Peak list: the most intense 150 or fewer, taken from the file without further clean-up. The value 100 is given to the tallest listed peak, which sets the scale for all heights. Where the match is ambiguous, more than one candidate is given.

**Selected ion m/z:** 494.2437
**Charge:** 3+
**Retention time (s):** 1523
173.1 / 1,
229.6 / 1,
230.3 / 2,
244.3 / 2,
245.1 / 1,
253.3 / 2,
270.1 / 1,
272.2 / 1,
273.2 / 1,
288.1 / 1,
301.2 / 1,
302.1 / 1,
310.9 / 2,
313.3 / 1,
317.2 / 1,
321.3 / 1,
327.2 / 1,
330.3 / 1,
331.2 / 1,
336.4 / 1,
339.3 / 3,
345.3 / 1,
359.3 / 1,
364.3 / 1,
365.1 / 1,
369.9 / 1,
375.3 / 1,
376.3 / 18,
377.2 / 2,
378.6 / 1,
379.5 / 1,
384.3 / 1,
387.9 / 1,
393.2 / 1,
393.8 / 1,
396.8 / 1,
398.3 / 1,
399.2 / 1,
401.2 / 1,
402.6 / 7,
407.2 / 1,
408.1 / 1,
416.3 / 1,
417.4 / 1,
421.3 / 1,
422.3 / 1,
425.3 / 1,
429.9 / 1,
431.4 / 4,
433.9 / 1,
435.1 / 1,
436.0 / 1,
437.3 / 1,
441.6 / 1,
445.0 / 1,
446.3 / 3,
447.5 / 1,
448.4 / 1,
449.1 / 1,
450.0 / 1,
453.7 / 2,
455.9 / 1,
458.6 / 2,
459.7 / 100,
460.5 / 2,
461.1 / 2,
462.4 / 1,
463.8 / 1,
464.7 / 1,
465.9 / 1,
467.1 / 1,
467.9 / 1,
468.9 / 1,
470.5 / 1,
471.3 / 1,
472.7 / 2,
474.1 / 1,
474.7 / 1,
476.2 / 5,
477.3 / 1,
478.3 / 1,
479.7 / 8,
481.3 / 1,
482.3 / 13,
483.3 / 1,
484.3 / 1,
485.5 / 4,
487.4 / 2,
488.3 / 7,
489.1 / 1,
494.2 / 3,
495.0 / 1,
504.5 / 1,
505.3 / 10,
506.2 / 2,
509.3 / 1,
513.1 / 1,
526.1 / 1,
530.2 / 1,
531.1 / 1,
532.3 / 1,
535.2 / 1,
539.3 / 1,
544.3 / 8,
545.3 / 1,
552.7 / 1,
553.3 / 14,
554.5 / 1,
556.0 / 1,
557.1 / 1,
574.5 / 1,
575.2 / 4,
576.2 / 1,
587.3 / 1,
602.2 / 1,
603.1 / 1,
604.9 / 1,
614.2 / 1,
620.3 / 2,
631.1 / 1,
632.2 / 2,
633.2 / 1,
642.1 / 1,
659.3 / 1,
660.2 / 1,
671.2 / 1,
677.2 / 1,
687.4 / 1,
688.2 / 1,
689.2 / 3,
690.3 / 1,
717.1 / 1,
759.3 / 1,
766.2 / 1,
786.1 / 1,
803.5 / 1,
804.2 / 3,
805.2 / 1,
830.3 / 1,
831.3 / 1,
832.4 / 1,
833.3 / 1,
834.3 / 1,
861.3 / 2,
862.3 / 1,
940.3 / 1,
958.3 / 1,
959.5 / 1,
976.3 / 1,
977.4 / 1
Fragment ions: 376.3 y1 +K[+229.1629], 505.3 y2 +E, 339.3 y4++ +GD, 446.3 b2 +[+229.1629]-SE, 575.2 b3 +E, 632.2 b4 +G, 689.2 b5 +G, 804.2 b6 +D, 402.6 b6++, 431.4 b7++ +G, 553.3 b9++ +DE, 479.7 b8-H2O++, 544.3 b9-H2O++, 377.2 y1 13C, 447.5 b2 13C, 506.2 y2 13C, 576.2 b3 13C, 633.2 b4 13C, 690.3 b5 13C, 805.2 b6 13C
Call: [+229.1629]-SEEGGDGDEK[+229.1629] (confidence 99%)
Mods: a TMT 6/10/11-plex tag on the N-terminus and a TMT 6/10/11-plex tag on K10; Monoisotopic mass: 1479.7095 Da; Explained intensity: 31%; Backbone bonds with an ion: 8 of 9; Protein: Plasma membrane calcium-transporting ATPase 1 (Atp2b1, G5E829); Location: 338-347; Order not fixed by the main ion series: S1-E2

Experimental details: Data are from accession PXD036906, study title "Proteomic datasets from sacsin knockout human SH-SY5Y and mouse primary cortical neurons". Sample source (organism): Mus musculus. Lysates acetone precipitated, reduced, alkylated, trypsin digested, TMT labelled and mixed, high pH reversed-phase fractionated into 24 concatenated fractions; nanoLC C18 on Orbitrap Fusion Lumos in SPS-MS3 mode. The digestion used trypsin. Fragmentation was carried out by CID. Fragments were measured at unit resolution, so match them within 0.5 m/z.